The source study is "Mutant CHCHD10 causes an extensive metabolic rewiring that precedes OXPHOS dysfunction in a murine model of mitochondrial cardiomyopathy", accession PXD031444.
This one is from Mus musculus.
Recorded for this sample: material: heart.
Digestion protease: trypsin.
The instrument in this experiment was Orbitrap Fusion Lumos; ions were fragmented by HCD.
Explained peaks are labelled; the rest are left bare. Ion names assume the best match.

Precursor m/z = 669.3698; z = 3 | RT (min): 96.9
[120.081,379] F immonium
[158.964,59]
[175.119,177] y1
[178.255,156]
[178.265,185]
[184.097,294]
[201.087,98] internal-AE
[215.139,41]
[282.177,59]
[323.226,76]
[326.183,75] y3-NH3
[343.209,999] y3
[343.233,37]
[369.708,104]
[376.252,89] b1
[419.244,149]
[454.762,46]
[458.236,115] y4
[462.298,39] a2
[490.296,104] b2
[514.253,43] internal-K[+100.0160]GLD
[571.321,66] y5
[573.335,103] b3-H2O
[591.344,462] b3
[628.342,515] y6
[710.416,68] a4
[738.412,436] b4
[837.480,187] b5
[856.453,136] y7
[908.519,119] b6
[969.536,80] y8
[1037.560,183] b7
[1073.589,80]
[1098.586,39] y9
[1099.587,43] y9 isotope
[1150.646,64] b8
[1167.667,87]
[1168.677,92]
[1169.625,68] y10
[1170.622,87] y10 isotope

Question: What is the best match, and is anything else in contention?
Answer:
* [+304.2071]-ANTFVAELK[+100.0160]GLDPAR (very likely, 90%)

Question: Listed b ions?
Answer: b1, b2, b3, b4, b5, b6, b7 and b8.

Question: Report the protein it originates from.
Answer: Malate dehydrogenase, mitochondrial (Mdh2, P08249), residues 177 to 191.

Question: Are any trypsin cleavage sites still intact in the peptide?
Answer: No site was missed.